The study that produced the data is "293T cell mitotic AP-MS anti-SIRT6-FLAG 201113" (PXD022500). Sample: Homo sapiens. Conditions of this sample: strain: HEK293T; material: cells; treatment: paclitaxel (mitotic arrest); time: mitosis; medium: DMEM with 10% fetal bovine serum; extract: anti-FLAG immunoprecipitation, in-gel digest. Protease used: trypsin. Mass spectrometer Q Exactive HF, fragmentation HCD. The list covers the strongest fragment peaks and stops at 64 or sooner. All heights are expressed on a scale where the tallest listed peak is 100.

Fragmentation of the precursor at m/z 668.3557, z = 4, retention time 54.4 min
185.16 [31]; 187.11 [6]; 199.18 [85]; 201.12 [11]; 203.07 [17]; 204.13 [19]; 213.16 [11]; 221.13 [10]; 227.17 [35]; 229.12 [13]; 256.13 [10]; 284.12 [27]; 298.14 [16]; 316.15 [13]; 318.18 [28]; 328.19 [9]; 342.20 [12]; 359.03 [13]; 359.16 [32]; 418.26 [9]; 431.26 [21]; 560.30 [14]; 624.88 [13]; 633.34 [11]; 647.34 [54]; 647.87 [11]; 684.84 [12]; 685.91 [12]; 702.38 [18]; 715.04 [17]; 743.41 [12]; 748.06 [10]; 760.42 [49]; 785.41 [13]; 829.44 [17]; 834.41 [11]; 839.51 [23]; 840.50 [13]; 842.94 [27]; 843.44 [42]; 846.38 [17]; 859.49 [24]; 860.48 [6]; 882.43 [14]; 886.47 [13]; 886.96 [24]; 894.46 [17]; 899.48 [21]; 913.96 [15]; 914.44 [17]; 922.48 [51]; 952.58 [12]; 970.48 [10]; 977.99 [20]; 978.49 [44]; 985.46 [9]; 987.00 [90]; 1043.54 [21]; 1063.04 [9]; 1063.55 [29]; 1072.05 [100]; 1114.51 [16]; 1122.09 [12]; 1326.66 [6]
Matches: {"ILDSVGIEADD(+57.02)DRLNKVISELNGK": 0.50, "ILDSVGIEADDD(+57.02)RLNKVISELNGK": 0.15, "ILDSVGIEAD(+57.02)DDRLNKVISELNGK": 0.05}
Measured neutral mass: 2669.394 Da
Labelled peaks (best match): y2 +GK 204.13, y3 +N 318.18, y4 +L 431.26, y5 +E 560.30, y6 +S 647.34, y7 +I 760.42, y8 +V 859.49, y12²⁺ 685.91, y14²⁺ +D(+57.02)D 829.44, y15²⁺ +D 886.96, y16²⁺ +A 922.48, y17²⁺ +E 987.00, y18²⁺ +I 1043.54, y19²⁺ +G 1072.05, y19³⁺ 715.04, y20³⁺ +V 748.06, b2 +IL 227.17, b3 +D 342.20, y2-NH3 187.11, y16-NH3²⁺ 913.96, y17-H2O²⁺ 977.99, y17-NH3²⁺ 978.49, y19-H2O²⁺ 1063.04, a2 199.18, internal VI-CO 185.16, internal IS 201.12, internal DS 203.07, internal VI 213.16, internal LD 229.12, internal LDS-H2O 298.14, internal LDS 316.15, internal DSVG 359.16